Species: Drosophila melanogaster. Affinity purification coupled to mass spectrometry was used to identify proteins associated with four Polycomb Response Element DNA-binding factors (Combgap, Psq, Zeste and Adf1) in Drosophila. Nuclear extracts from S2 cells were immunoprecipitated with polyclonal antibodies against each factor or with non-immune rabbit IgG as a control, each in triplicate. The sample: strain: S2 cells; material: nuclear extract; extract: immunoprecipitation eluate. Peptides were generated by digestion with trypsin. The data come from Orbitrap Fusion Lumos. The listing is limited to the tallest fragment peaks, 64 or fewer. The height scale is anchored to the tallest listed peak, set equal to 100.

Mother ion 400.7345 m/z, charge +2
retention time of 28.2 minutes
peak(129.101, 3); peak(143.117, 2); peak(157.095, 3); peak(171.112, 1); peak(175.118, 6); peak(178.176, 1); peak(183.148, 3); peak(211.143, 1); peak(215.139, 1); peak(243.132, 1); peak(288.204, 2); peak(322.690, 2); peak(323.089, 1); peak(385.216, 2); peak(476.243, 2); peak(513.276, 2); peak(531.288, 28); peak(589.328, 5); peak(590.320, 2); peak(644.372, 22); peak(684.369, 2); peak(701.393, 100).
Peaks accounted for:
y1	175.118
y2	288.204
y4	531.288
y5	644.372
y5²⁺	322.690
y6	701.393
b2	157.095
b5	513.276
y3-NH3	385.216
y6-NH3	684.369
a2	129.101
int(GL-CO)	143.117
int(GL)	171.112
int(LE-CO)	215.139
int(LE)	243.132
Best candidate: VGLENIR
Confidence: 99%
Elemental formula: C34H61N11O11; Backbone bonds with an ion: 5 of 6; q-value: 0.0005; Residues the ladder does not order: E4-N5